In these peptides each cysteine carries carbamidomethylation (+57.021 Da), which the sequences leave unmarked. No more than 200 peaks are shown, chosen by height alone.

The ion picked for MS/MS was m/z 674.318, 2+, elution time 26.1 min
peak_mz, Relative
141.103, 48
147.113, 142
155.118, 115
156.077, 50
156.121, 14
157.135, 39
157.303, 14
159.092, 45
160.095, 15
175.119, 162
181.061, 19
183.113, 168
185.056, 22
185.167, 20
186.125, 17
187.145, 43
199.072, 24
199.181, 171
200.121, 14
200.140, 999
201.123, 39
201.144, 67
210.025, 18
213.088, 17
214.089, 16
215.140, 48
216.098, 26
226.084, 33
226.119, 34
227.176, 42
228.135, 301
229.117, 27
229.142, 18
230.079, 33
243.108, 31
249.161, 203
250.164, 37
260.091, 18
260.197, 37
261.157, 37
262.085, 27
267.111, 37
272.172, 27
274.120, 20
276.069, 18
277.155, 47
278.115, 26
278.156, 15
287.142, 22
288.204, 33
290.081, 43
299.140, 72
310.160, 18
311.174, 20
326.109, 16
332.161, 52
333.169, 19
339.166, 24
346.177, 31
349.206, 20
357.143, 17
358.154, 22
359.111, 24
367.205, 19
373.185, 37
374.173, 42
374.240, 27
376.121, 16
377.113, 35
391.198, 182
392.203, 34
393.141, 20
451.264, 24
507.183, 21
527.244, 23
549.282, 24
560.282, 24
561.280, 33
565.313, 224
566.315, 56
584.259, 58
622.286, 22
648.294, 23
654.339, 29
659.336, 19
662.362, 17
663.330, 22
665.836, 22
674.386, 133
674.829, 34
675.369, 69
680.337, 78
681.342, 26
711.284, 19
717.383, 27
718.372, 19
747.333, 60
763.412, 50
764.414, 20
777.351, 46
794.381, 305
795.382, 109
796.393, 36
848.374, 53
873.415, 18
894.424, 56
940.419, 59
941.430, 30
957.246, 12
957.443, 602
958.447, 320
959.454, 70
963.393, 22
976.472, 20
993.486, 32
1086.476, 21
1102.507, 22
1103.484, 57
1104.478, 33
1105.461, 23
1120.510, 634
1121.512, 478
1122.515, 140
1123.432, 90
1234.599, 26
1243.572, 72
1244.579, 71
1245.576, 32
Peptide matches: {"NLYYNDNYLR": 0.90}
Mods: none
Chemical formula: C61H86N16O19
Monoisotopic mass: 1346.6255 Da
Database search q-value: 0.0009
Order taken from the database: N1-L2
Matched peaks: y(1) (175.119), a(2) (200.140), a(2)+i (201.144), b(2) (228.135), int(ND) (230.079), int(LY-CO) (249.161), int(LY-CO)+i (250.164), int(LY) (277.155), int(YN) (278.115), int(LY)+i (278.156), y(2) (288.204), y(5)-NH3(2+) (332.161), b(3)-H2O (373.185), b(3)-NH3 (374.173), b(3) (391.198), b(3)+i (392.203), int(YND) (393.141), y(3) (451.264), int(YNDN) (507.183), y(4) (565.313), y(4)+i (566.315), y(5) (680.337), y(5)+i (681.342), y(6)-NH3 (777.351), y(6) (794.381), y(6)+i (795.382), y(6)+2i (796.393), y(7)-NH3 (940.419), y(7)-NH3+i (941.430), y(7) (957.443), y(7)+i (958.447), y(7)+2i (959.454), y(8)-H2O (1102.507), y(8)-NH3 (1103.484), y(8)-NH3+i (1104.478), y(8) (1120.510), y(8)+i (1121.512), y(8)+2i (1122.515)

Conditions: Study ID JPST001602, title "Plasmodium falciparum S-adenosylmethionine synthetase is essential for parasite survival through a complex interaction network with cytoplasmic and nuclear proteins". Sample details: organism: Plasmodium falciparum; strain: NF54; extract: streptavidin pull-down of biotinylated proteins; method: nanoLC-MS/MS Orbitrap Exploris 480 DDA positive mode. The protein sample was treated with trypsin for digestion. The technique used to fragment the peptides was HCD.